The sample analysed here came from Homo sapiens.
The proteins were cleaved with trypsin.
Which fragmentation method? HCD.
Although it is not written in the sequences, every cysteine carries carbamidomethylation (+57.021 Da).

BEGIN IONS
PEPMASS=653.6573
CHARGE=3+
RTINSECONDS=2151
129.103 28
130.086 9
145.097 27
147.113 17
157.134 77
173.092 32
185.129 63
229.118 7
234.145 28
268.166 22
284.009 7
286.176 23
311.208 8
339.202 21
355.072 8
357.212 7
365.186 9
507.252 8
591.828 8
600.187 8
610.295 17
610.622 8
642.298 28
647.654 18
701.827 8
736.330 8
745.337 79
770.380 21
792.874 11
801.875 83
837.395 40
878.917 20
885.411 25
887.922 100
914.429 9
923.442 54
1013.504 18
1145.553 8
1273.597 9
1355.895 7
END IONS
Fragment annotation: y1 +K at 147.113; y2 +S at 234.145; y3 +M at 365.186; y6 +GGY at 642.298; y7 +K at 770.380; y8 +D at 885.411; y9 +K at 1013.504; y9++ at 507.252; y11 +EM at 1273.597; y12++ +E at 701.827; y13++ +S at 745.337; y14++ +L at 801.875; y15++ +A at 837.395; y16++ +T at 887.922; y17++ +A at 923.442; b2 +LA at 185.129; b3 +T at 286.176; b4 +A at 357.212; y1-H2O at 129.103; y1-NH3 at 130.086; y13-H2O++ at 736.330; y14-H2O++ at 792.874; y16-H2O++ at 878.917; y17-H2O++ at 914.429; b3-H2O at 268.166; b4-H2O at 339.202; a2 at 157.134; p-H2O+++ at 647.654; int(AT-CO) at 145.097; int(AT) at 173.092
First choice: LATALSEEMKDKGGYMSK
Conf.: very high, 99%
Calculated mass: 1957.9489 Da
Precursor mass error: +0.6 ppm
Explained intensity: 91%
Taxon: Homo sapiens
Observed mass: 1957.950 Da